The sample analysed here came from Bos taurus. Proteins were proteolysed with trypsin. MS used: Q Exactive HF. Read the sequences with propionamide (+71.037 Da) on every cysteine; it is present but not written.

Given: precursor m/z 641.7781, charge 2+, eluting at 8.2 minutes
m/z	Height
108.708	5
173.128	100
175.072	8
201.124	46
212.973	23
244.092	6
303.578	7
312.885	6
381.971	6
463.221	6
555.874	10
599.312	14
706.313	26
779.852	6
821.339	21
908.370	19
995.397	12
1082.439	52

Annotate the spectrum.
m/z 463.22: y4
m/z 706.31: y7
m/z 821.34: y8
m/z 908.37: y9
m/z 995.40: y10
m/z 1082.44: y11
m/z 201.12: b2
m/z 173.13: a2
m/z 175.07: internal SS
m/z 244.09: internal EN

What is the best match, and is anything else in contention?
TVSSSN[+0.9840]GGENSSR
Chance of being right: 0.99
Other candidates: nothing close

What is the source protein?
PEST proteolytic signal-containing nuclear protein (PCNP, Q32PF3), residues 35 to 47.